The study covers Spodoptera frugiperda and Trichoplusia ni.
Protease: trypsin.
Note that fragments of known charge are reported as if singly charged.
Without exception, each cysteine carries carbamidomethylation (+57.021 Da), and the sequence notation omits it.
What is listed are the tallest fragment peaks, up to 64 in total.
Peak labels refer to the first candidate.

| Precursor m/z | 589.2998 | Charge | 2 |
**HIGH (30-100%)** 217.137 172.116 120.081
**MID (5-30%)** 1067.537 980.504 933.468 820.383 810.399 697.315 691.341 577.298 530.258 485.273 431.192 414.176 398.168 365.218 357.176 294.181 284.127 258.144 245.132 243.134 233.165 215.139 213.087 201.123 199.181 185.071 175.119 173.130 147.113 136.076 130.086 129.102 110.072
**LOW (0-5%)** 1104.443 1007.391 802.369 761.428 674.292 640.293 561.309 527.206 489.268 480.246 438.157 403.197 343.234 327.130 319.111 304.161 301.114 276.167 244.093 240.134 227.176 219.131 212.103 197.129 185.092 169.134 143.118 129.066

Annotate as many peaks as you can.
{"217.137": "a2", "120.081": "immonium F", "577.298": "y5", "245.132": "b2", "933.468": "y8", "820.383": "y7", "691.341": "y6", "147.113": "y1", "365.218": "y3", "129.102": "y1-18", "215.139": "IE-28 internal", "294.181": "y2", "243.134": "IE internal", "213.087": "PD internal", "357.176": "IEN internal", "199.181": "II-28 internal", "130.086": "y1-17", "431.192": "PDAF internal", "398.168": "NPDA internal", "802.369": "y7-18", "212.103": "NP internal", "244.093": "EN internal", "327.130": "NPD internal", "185.092": "PD-28 internal", "480.246": "y4", "227.176": "II internal"}

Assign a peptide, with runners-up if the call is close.
MIIENPDAFK [confident, 99%]

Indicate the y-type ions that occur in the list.
y1, y2, y3, y4, y5, y6, y7 and y8.

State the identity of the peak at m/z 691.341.
The ion at m/z 691.341 is y6, corresponding to the last 6 residues (NPDAFK), charge 1+.

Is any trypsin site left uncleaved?
None present.